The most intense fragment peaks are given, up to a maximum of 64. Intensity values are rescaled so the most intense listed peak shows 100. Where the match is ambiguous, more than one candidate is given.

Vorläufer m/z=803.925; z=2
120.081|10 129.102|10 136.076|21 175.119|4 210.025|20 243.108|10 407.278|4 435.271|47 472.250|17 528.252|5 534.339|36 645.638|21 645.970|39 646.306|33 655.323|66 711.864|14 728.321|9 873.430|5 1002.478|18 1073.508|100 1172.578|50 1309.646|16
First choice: ALIHVAEQFHQASR (prob. 99%)
Calculated mass: 1605.8376 Da | Share of listed intensity explained: 68% | Precursor neutral mass: 1605.835 Da | Stretches of unproven order: A1-L2, Q8-S13
Identified fragments: imm F = 120.081 | y1 = 175.119 | a4 = 407.278 | b4 = 435.271 | y9-18^2 = 528.252 | b5 = 534.339 | y11^2 = 655.323 | y12^2 = 711.864 | y7 = 873.430 | y8 = 1002.478 | y9 = 1073.508 | y10 = 1172.578 | y11 = 1309.646

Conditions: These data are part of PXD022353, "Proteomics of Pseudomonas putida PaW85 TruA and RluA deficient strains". Biological source: Pseudomonas putida KT2440. Sample conditions: strain: PaW85 (KT2440 isogenic); material: whole cells; genotype: rluA deletion; medium: M9 glucose + casamino acids; time: mid-log phase. enzyme=trypsin. Measurements were performed with LTQ Orbitrap XL as the instrument.